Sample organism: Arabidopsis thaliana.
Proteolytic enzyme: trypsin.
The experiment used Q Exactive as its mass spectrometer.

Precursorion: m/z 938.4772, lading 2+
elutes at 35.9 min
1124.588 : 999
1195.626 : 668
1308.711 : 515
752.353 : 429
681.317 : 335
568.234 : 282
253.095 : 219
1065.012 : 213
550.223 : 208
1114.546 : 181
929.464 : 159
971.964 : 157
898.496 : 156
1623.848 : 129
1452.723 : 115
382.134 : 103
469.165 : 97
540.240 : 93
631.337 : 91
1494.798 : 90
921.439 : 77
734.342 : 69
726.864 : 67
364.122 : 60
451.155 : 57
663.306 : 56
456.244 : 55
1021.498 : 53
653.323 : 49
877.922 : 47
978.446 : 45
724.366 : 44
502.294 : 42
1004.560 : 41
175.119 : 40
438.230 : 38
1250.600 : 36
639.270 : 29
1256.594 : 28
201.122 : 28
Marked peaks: 175.119 y1 +R | 502.294 y4 +VVE | 631.337 y5 +E | 898.496 y8 +PAV | 1124.588 y10 +PE | 1195.626 y11 +A | 1308.711 y12 +I | 1494.798 y14 +SV | 1623.848 y15 +E | 253.095 b2 +HD | 382.134 b3 +E | 469.165 b4 +S | 568.234 b5 +V | 681.317 b6 +I | 752.353 b7 +A | 978.446 b9 +PE | 364.122 b3-18 | 451.155 b4-18 | 550.223 b5-18 | 663.306 b6-18 | 734.342 b7-18 | 540.240 a5 | 653.323 a6 | 929.464 p-18^2+
Best hit: HDESVIAPEPAVEVVER (0.99)
Molecular formula: C81H130N22O29
Calculated monoisotopic mass: 1874.9374 Da
Mass error: +1.3 ppm
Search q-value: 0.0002
Protein: Reticulon-like protein B1 (RTNLB1, Q9SUR3)
Organism: Arabidopsis thaliana
Neutral mass: 1874.940 Da